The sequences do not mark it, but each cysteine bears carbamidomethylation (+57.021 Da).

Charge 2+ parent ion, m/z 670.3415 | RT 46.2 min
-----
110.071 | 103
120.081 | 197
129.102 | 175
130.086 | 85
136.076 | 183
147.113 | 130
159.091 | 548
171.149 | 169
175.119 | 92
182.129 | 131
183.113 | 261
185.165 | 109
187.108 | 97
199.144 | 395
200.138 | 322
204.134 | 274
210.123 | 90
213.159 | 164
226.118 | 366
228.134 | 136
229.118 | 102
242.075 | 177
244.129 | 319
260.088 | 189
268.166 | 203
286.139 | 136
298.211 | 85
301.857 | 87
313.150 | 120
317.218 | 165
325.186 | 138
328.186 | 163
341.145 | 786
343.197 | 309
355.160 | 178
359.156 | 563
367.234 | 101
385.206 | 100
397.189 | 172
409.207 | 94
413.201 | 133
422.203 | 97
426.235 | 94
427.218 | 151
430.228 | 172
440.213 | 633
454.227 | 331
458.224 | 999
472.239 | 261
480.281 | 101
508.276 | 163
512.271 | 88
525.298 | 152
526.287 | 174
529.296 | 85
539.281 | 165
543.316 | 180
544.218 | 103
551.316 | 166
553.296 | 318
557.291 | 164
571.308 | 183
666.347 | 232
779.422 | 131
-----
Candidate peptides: {"QVWM[Oxidation]LN[Deamidated]AYLGK": "confident, 98%"}
Elemental formula: C62H94N14O17S
Error: +3.2 ppm
Bonds covered: 8 of 10
Precursor neutral mass: 1338.668 Da
Residues the ladder does not order: Q1-V2, W3-M4
Assignments: y1-H2O 129.102, y1-NH3 130.086, Y immonium 136.076, y1 147.113, W immonium 159.091, y2-NH3 187.108, a2 200.138, y2 204.134, b2-H2O 210.123, b2 228.134, y3 317.218, b3-NH3 397.189, y4 480.281, b4-NH3 544.218, y5 551.316, y6 666.347, y7 779.422

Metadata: Digestion was done with trypsin. Peptides were fragmented with HCD and the spectra were recorded on Q Exactive.